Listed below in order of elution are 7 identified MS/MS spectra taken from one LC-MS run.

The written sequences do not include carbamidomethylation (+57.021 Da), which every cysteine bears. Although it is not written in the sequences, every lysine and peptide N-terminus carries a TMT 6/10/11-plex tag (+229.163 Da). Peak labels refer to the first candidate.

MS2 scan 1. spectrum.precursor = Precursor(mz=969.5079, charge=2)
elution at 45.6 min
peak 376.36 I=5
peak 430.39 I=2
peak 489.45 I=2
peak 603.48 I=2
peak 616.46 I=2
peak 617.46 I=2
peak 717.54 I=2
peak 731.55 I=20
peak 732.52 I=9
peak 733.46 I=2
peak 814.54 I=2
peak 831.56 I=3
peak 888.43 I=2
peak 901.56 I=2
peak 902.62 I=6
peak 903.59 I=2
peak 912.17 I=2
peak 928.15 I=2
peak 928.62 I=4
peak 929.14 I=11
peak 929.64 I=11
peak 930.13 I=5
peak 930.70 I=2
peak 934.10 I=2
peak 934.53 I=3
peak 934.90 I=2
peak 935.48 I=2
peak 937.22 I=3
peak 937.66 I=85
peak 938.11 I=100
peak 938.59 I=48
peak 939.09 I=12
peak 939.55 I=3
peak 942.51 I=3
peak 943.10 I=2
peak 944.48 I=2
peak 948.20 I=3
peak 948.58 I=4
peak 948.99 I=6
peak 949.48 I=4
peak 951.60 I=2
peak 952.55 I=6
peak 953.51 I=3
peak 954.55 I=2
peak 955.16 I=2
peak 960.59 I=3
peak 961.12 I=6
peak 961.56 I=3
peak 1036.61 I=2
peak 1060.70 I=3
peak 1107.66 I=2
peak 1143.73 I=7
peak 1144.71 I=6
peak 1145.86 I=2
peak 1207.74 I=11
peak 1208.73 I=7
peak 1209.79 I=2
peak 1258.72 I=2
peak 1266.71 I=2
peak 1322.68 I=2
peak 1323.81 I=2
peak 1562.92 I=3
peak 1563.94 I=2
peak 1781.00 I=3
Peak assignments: 376.36 = y1, 489.45 = y2, 603.48 = y3, 717.54 = y4, 831.56 = y5, 902.62 = y6, 1060.70 = y8, 1207.74 = y9, 430.39 = b2, 616.46 = b3, 731.55 = b4, 1036.61 = b7, 1107.66 = b8, 1562.92 = b12, 814.54 = y5-17, 948.58 = b6-17, 960.59 = parent-18^2, 732.52 = b4+i, 903.59 = y6+i, 1208.73 = y9+i, 1563.94 = b12+i
Putative IDs:
1. SLWN[Deamidated]M[Oxidation]SAANNNIK: 0.90
Calculated monoisotopic mass: 1937.0082 Da | Explained intensity: 20% | Bond coverage: 10 of 12 | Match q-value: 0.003

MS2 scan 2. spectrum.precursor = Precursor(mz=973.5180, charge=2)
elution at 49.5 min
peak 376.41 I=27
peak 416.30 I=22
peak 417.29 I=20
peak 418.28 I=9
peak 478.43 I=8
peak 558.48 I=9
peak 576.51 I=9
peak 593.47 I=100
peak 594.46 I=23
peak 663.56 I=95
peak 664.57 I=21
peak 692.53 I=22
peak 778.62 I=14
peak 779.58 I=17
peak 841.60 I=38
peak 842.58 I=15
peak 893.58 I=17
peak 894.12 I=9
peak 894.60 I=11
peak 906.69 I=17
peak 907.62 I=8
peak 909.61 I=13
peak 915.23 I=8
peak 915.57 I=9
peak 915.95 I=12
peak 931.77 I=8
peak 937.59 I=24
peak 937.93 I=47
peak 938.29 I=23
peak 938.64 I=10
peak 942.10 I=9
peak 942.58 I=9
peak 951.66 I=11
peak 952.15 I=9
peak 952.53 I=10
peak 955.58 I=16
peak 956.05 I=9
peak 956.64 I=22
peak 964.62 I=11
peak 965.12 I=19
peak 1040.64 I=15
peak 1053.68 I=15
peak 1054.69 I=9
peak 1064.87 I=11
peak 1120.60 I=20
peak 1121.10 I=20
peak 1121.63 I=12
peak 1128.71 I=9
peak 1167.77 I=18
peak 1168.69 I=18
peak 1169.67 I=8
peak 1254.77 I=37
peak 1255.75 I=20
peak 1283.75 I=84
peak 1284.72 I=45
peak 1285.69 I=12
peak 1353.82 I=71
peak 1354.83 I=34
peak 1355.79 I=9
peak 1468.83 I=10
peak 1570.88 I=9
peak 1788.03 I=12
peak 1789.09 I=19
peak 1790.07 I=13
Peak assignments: 376.41 = y1, 576.51 = y3, 663.56 = y4, 778.62 = y5, 906.69 = y6, 1053.68 = y7, 1167.77 = y8, 1254.77 = y9, 1353.82 = y10, 1468.83 = y11, 478.43 = b2, 593.47 = b3, 692.53 = b4, 779.58 = b5, 893.58 = b6, 1040.64 = b7, 1283.75 = b9, 1570.88 = b12, 558.48 = y3-18, 964.62 = parent-18^2, 594.46 = b3+i, 664.57 = y4+i, 907.62 = y6+i, 1054.69 = y7+i, 1255.75 = y9+i, 1284.72 = b9+i, 1354.83 = y10+i
Putative IDs:
1. TFDVSNFQN[Deamidated]SSIK: 0.98
Calculated monoisotopic mass: 1945.0199 Da | Explained intensity: 58% | Bond coverage: 10 of 12 | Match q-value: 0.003

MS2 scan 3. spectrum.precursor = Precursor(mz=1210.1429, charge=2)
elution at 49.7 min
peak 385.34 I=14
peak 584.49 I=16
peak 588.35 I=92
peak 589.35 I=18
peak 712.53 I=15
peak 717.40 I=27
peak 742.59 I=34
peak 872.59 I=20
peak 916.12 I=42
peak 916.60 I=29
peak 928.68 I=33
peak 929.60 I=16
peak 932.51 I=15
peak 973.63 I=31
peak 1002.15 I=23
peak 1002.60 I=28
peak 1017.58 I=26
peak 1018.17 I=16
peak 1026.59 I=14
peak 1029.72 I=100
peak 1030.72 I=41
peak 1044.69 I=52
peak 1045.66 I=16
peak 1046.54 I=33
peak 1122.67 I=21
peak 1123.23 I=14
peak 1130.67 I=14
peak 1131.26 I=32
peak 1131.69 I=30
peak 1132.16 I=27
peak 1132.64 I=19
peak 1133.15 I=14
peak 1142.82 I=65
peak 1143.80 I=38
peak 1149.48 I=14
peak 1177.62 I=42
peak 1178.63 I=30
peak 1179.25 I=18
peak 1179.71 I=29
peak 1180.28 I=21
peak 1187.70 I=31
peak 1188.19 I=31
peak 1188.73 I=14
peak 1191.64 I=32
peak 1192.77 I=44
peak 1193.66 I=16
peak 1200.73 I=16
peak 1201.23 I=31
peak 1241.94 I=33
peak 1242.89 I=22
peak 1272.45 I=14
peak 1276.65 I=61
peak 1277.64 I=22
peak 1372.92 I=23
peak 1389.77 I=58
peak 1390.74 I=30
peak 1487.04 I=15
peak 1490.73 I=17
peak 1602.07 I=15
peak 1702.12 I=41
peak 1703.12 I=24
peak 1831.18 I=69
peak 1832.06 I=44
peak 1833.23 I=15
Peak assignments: 385.34 = y3, 742.59 = y4, 928.68 = y5, 1029.72 = y6, 1142.82 = y7, 1241.94 = y8, 1372.92 = y9, 1487.04 = y10, 1702.12 = y12, 1831.18 = y13, 916.12 = y13^2, 973.63 = y14^2, 1002.15 = y15^2, 588.35 = b4, 717.40 = b5, 932.51 = b7, 1046.54 = b8, 1177.62 = b9, 1276.65 = b10, 1389.77 = b11, 1490.73 = b12, 1017.58 = b14^2, 1122.67 = b16^2, 1200.73 = parent-18^2, 589.35 = b4+i, 929.60 = y5+i, 1030.72 = y6+i, 1143.80 = y7+i, 1178.63 = b9+i, 1242.89 = y8+i, 1277.64 = b10+i, 1390.74 = b11+i, 1703.12 = y12+i, 1832.06 = y13+i
Putative IDs:
1. GEGN[Deamidated]ETNNMVITWKPLR isolated at M+1: 0.90
Calculated monoisotopic mass: 2417.2779 Da | Explained intensity: 64% | Bond coverage: 13 of 16

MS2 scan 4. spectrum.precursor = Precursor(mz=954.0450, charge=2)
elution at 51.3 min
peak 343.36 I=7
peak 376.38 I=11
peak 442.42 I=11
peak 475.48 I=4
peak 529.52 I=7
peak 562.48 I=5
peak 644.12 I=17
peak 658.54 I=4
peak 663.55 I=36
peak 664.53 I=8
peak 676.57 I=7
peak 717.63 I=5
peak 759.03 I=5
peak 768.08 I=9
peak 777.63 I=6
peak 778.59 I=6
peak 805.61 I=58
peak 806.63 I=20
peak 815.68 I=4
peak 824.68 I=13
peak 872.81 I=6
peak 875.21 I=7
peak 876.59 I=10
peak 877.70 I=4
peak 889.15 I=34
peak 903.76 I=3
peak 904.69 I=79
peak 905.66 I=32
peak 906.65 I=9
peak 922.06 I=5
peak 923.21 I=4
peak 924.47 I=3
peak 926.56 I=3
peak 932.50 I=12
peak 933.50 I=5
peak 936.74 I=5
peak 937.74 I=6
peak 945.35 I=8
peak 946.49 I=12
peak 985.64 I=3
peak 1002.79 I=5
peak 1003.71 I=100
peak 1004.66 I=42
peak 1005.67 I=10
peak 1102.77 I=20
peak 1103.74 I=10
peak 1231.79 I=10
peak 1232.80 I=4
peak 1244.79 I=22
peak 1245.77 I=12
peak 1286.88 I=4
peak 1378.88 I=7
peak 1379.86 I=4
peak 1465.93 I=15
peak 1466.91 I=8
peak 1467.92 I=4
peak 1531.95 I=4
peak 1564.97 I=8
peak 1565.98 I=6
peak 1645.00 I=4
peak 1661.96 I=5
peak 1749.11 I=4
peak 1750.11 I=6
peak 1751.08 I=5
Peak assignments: 376.38 = y1, 475.48 = y2, 562.48 = y3, 663.55 = y4, 778.59 = y5, 906.65 = y6, 1003.71 = y7, 1102.77 = y8, 1231.79 = y9, 1378.88 = y10, 1465.93 = y11, 1564.97 = y12, 343.36 = b1, 442.42 = b2, 529.52 = b3, 676.57 = b4, 805.61 = b5, 904.69 = b6, 1244.79 = b9, 1531.95 = b12, 985.64 = y7-18, 658.54 = b4-18, 777.63 = a5, 876.59 = a6, 945.35 = parent-18^2, 664.53 = y4+i, 806.63 = b5+i, 905.66 = b6+i, 1004.66 = y7+i, 1103.74 = y8+i, 1232.80 = y9+i, 1245.77 = b9+i, 1379.86 = y10+i, 1466.91 = y11+i, 1565.98 = y12+i
Putative IDs:
1. LVSFEVPQN[Deamidated]TSVK: 0.95
Calculated monoisotopic mass: 1906.0817 Da | Explained intensity: 74% | Bond coverage: 12 of 12 | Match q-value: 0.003

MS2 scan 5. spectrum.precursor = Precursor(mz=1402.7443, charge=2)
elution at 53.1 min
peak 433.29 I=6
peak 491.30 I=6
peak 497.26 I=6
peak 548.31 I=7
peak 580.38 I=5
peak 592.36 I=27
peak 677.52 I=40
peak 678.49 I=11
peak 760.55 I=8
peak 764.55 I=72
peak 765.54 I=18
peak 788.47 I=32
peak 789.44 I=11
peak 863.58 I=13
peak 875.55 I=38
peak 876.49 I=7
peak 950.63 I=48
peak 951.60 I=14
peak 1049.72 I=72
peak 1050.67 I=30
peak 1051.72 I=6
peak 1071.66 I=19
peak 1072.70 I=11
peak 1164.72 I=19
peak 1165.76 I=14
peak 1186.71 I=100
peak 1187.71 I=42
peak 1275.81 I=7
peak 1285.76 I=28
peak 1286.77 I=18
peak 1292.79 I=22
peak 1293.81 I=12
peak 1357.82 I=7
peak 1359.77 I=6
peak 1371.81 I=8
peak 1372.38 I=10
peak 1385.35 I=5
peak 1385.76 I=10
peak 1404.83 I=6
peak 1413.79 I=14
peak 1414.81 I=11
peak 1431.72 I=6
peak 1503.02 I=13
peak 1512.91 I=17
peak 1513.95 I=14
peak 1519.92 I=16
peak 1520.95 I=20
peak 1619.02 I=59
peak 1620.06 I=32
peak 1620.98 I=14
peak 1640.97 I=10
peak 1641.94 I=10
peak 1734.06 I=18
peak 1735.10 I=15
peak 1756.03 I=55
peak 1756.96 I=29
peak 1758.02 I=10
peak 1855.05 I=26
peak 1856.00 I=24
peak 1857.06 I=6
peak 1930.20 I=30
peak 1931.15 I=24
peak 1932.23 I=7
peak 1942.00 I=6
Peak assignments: 433.29 = y2, 580.38 = y3, 677.52 = y4, 764.55 = y5, 863.58 = y6, 950.63 = y7, 1049.72 = y8, 1164.72 = y9, 1292.79 = y10, 1519.92 = y12, 1619.02 = y13, 1734.06 = y14, 1930.20 = y16, 491.30 = b2, 592.36 = b3, 788.47 = b5, 875.55 = b6, 1071.66 = b8, 1186.71 = b9, 1285.76 = b10, 1413.79 = b11, 1512.91 = b12, 1640.97 = b13, 1756.03 = b14, 1855.05 = b15, 1942.00 = b16, 1275.81 = y10-17, 678.49 = y4+i, 765.54 = y5+i, 789.44 = b5+i, 876.49 = b6+i, 951.60 = y7+i, 1050.67 = y8+i, 1072.70 = b8+i, 1165.76 = y9+i, 1187.71 = b9+i, 1286.77 = b10+i, 1293.81 = y10+i, 1414.81 = b11+i, 1513.95 = b12+i, 1620.06 = y13+i, 1641.94 = b13+i, 1735.10 = y14+i, 1756.96 = b14+i, 1856.00 = b15+i, 1931.15 = y16+i
Putative IDs:
1. CTTPVSPVDVQVQN[Deamidated]VSVSPFGK: 0.98
Calculated monoisotopic mass: 2803.4832 Da | Explained intensity: 88% | Bond coverage: 17 of 21 | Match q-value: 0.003

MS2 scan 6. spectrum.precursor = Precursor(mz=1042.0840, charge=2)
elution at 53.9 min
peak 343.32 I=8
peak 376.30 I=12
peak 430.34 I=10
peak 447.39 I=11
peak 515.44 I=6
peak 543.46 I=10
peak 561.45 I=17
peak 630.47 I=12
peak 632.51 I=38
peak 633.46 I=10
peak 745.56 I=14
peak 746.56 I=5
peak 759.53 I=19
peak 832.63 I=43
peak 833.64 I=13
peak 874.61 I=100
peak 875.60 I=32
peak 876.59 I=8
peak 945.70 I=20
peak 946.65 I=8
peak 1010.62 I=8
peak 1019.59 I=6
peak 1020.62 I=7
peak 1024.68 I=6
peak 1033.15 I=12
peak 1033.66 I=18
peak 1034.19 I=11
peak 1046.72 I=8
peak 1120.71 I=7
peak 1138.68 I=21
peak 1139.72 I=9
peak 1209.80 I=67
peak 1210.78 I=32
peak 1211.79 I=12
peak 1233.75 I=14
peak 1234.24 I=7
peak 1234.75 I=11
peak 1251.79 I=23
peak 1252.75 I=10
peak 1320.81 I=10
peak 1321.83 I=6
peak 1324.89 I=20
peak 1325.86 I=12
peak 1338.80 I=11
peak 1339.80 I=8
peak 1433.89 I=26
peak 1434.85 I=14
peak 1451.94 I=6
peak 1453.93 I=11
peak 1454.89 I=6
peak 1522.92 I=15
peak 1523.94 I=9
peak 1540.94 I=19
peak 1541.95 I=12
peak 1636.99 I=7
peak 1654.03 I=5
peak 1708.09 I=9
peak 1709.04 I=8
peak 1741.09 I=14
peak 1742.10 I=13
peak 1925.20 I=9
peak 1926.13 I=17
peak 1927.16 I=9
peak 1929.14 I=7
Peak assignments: 376.30 = y1, 447.39 = y2, 561.45 = y3, 632.51 = y4, 745.56 = y5, 832.63 = y6, 945.70 = y7, 1046.72 = y8, 1209.80 = y9, 1324.89 = y10, 1453.93 = y11, 1540.94 = y12, 1654.03 = y13, 1741.09 = y14, 343.32 = b1, 430.34 = b2, 543.46 = b3, 630.47 = b4, 759.53 = b5, 874.61 = b6, 1138.68 = b8, 1251.79 = b9, 1338.80 = b10, 1451.94 = b11, 1522.92 = b12, 1708.09 = b14, 1019.59 = b7-18, 1020.62 = b7-17, 1120.71 = b8-18, 1233.75 = b9-18, 1320.81 = b10-18, 1433.89 = b11-18, 515.44 = a3, 1033.15 = parent-18^2, 633.46 = y4+i, 746.56 = y5+i, 833.64 = y6+i, 875.60 = b6+i, 946.65 = y7+i, 1139.72 = b8+i, 1210.78 = y9+i, 1252.75 = b9+i, 1325.86 = y10+i, 1339.80 = b10+i, 1454.89 = y11+i, 1523.94 = b12+i, 1541.95 = y12+i, 1709.04 = b14+i, 1742.10 = y14+i
Putative IDs:
1. LSLSEN[Deamidated]YTLSIANAK: 0.99
Calculated monoisotopic mass: 2082.1614 Da | Explained intensity: 85% | Bond coverage: 14 of 14 | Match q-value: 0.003

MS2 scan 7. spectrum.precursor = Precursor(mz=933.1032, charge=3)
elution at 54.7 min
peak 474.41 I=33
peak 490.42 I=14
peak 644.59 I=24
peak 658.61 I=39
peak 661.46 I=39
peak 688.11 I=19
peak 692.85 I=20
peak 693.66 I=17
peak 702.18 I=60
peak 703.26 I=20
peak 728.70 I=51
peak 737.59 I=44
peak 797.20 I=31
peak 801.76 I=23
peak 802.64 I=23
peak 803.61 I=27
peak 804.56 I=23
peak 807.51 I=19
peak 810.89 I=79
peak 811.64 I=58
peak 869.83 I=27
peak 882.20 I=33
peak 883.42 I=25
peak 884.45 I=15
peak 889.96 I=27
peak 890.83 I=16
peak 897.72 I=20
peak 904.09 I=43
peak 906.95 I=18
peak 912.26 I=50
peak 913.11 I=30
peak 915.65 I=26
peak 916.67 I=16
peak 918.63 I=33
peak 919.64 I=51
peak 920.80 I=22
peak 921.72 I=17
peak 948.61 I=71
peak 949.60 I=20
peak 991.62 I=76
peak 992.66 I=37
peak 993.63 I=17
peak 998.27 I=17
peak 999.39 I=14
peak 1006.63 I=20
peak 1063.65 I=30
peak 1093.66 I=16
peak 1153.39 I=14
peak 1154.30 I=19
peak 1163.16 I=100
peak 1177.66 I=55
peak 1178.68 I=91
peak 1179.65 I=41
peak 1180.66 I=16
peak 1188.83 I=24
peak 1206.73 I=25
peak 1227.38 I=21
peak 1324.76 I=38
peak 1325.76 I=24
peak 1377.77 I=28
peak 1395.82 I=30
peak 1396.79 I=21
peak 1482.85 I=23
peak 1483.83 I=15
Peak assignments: 474.41 = y4, 803.61 = y7, 991.62 = y9, 1177.66 = y10, 1324.76 = y11, 1395.82 = y12, 1482.85 = y13, 807.51 = b5, 1006.63 = b7, 1063.65 = b8, 1178.68 = b9, 658.61 = b10^2, 702.18 = b11^2, 737.59 = b12^2, 904.09 = b14^2, 998.27 = b16^2, 1227.38 = b20^2, 1377.77 = y12-18, 992.66 = y9+i, 1179.65 = b9+i, 1325.76 = y11+i, 1396.79 = y12+i, 1483.83 = y13+i
Putative IDs:
1. GNYGWQAGN[Deamidated]HSAFWGMTLDEGIR: 0.95
Calculated monoisotopic mass: 2796.2917 Da | Explained intensity: 41% | Bond coverage: 12 of 22 | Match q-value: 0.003

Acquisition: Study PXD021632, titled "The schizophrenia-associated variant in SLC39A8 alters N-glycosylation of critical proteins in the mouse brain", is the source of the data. The study asks whether the schizophrenia-associated A391T variant of the manganese transporter SLC39A8 changes protein N-glycosylation in the brain, using homozygous knock-in mice compared with wild type. Cortex N-glycopeptides from several mice were enriched, TMT-labelled, pooled and fractionated by high-pH reversed phase. These runs are fractions of one multiplexed pool. Enzyme used for proteolysis: trypsin. Acquired on Orbitrap Fusion Lumos with CID. Fragment masses are of low resolution, good to about 0.5 m/z.